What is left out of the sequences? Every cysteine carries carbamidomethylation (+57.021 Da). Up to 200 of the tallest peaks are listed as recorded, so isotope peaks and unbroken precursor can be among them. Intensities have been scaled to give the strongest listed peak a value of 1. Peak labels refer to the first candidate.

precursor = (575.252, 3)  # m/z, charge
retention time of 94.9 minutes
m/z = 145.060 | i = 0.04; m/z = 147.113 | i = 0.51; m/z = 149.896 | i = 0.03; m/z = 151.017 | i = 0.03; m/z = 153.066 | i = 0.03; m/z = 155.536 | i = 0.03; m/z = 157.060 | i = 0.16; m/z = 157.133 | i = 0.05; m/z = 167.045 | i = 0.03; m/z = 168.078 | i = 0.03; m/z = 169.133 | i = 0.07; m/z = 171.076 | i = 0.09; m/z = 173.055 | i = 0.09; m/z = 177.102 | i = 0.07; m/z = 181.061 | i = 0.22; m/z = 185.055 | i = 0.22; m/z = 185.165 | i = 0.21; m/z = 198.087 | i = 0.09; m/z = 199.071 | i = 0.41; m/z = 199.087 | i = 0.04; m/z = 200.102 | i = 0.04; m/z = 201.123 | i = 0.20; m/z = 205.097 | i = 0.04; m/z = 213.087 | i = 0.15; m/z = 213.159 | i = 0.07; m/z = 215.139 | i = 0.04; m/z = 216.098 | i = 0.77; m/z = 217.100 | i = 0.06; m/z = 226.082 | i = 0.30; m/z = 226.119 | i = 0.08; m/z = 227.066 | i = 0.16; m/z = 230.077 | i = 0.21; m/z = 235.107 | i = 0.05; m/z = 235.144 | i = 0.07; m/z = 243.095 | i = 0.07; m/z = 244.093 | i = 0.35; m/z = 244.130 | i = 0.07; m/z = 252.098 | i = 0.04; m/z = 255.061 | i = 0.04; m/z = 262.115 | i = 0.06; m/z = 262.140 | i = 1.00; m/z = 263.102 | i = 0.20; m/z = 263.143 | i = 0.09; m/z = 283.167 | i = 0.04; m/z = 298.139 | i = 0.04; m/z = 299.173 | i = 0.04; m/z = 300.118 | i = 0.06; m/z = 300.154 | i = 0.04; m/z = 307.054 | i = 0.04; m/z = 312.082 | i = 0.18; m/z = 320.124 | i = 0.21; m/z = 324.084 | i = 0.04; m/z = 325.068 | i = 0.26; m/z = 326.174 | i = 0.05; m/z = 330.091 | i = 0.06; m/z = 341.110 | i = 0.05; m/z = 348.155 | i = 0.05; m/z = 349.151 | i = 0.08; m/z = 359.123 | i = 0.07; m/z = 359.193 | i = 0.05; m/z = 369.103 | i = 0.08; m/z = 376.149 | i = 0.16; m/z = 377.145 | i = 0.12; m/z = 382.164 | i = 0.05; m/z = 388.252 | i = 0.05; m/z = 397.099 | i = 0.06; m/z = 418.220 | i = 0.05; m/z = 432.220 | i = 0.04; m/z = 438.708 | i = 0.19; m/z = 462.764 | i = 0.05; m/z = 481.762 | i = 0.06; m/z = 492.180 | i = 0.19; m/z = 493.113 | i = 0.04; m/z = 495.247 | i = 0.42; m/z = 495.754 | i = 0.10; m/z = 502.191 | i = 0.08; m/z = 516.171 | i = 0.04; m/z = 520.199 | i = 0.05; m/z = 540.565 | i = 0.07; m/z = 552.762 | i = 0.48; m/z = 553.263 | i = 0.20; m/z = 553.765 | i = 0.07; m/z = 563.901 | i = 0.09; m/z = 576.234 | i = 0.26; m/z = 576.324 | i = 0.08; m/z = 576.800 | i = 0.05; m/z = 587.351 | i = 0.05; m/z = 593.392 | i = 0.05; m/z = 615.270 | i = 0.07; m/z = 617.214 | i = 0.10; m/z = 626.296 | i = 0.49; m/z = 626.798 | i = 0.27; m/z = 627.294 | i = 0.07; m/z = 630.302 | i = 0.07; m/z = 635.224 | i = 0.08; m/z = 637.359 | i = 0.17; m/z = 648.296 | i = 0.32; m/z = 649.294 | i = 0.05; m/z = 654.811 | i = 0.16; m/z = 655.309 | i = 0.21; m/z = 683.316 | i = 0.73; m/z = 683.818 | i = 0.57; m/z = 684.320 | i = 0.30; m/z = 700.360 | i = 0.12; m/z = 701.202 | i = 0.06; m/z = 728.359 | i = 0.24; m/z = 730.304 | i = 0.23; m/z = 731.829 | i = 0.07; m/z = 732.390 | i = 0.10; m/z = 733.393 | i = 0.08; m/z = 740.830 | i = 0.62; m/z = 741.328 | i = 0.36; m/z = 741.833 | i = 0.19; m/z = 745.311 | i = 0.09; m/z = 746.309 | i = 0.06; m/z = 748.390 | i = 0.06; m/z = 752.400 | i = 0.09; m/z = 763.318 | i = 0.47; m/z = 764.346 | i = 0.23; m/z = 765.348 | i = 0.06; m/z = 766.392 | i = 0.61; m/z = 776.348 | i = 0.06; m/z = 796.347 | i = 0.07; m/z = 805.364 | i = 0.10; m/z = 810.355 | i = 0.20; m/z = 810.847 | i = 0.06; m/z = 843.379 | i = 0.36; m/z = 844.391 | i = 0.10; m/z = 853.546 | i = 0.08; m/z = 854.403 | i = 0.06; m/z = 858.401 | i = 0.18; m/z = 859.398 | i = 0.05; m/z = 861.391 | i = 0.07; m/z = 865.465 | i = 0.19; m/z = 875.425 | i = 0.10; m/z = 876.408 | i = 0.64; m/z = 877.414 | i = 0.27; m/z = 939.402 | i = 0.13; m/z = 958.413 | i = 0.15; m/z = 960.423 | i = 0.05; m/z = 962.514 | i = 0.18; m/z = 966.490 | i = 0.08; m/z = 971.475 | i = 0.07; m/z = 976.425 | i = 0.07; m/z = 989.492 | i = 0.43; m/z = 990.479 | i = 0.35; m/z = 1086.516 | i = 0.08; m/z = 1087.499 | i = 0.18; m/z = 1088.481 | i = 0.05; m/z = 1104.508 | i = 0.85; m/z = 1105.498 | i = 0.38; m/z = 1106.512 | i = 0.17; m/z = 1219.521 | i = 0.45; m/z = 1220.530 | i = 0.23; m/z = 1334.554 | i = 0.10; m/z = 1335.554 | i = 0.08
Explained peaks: 147.11 [y1 +K] | 262.14 [y2 +D] | 648.30 [y5 +RDD] | 763.32 [y6 +D] | 382.16 [y6^2] | 876.41 [y7 +L] | 438.71 [y7^2] | 989.49 [y8 +L] | 495.25 [y8^2] | 1104.51 [y9 +D] | 552.76 [y9^2] | 626.30 [y10^2 +F] | 654.81 [y11^2 +G] | 683.32 [y12^2 +G] | 740.83 [y13^2 +D] | 805.36 [y14^2 +E] | 244.09 [b2 +NE] | 359.12 [b3 +D] | 244.13 [y2-H2O] | 745.31 [y6-H2O] | 858.40 [y7-H2O] | 971.48 [y8-H2O] | 1086.52 [y9-H2O] | 1087.50 [y9-NH3] | 731.83 [y13-H2O^2] | 796.35 [y14-H2O^2] | 226.08 [b2-H2O] | 227.07 [b2-NH3] | 341.11 [b3-H2O] | 216.10 [a2] | 145.06 [internal DG-CO] | 173.06 [internal DG] | 177.10 [internal GF-CO] | 205.10 [internal GF] | 230.08 [internal DGG] | 235.11 [internal FD-CO] | 263.10 [internal FD] | 320.12 [internal GFD] | 377.15 [internal DGGF] | 502.19 [internal DRDD] | 217.10 [a2 13C] | 263.14 [y2 13C] | 553.26 [y9^2 13C] | 553.77 [y9^2 13C2] | 626.80 [y10^2 13C] | 627.29 [y10^2 13C2] | 649.29 [y5 13C] | 655.31 [y11^2 13C] | 683.82 [y12^2 13C] | 684.32 [y12^2 13C2] | 741.33 [y13^2 13C] | 741.83 [y13^2 13C2] | 746.31 [y6-H2O 13C] | 859.40 [y7-H2O 13C] | 877.41 [y7 13C]
Possible sequences:
1. NEDGGFDLLDRDDDK	confident, 99%
Mods: none
Formula: C70H106N20O31
Share of listed intensity explained: 55%
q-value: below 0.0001
Protein match: Lipoprotein (B9G79_17985, A0A1Z3NCY2)
Residues: 105-119
Protein's organism: Bdellovibrio bacteriovorus
Precursor neutral mass: 1722.734 Da
Order taken from the database: R11-D13

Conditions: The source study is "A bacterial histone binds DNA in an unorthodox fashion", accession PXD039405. Conditions of this sample: organism: Bdellovibrio bacteriovorus; material: cells; extract: whole cell extract; method: Q Exactive, HCD, 120 min gradient. Enzymatic digestion was performed using trypsin. Fragmentation type: HCD.